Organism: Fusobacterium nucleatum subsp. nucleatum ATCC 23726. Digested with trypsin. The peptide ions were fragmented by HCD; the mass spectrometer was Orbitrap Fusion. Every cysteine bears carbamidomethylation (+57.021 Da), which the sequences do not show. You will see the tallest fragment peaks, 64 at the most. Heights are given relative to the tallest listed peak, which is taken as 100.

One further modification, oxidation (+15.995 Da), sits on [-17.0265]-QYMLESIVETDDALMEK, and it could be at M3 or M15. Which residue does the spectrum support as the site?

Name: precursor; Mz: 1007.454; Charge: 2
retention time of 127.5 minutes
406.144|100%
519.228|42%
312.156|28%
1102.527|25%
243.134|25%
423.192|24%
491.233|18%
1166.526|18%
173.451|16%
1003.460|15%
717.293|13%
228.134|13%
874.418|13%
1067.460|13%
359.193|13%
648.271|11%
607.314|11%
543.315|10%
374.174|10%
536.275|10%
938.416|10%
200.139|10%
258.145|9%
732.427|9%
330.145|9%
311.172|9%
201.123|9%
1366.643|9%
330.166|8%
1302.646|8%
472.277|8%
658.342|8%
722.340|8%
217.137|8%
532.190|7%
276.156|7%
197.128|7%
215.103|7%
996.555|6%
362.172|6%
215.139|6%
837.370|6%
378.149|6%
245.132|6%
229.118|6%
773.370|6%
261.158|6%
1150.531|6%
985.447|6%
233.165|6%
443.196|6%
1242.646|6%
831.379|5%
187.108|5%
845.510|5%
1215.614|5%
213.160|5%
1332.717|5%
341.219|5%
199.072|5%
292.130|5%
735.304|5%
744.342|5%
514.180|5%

b3 at 406.144, y3 at 423.192 and b4 at 519.228 can be explained by M15 but not by M3. Modified at M15: [-17.0265]-QYMLESIVETDDALM[+15.9949]EK.

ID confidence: firm
Annotation: 201.12 int(SI), 213.16 int(IV), 215.14 int(LE-CO), 217.14 int(ML-CO), 229.12 int(VE), 243.13 int(LE), 245.13 int(ML), 258.15 y2-H2O, 276.16 y2, 312.16 int(LES-H2O), 330.17 int(LES), 359.19 y3-CH4SO, 374.17 int(MLE), 378.15 a3, 406.14 b3, 423.19 y3, 472.28 y4-CH4SO, 491.23 a4, 519.23 b4, 536.28 y4, 543.32 y5-CH4SO, 607.31 y5, 648.27 b5, 658.34 y6-CH4SO, 717.29 b6-H2O, 722.34 y6, 735.30 b6, 773.37 y7-CH4SO, 837.37 y7, 874.42 y8-CH4SO, 938.42 y8, 1003.46 y9-CH4SO, 1067.46 y9, 1102.53 y10-CH4SO, 1166.53 y10, 1215.61 y11-CH4SO, 1302.65 y12-CH4SO, 1366.64 y12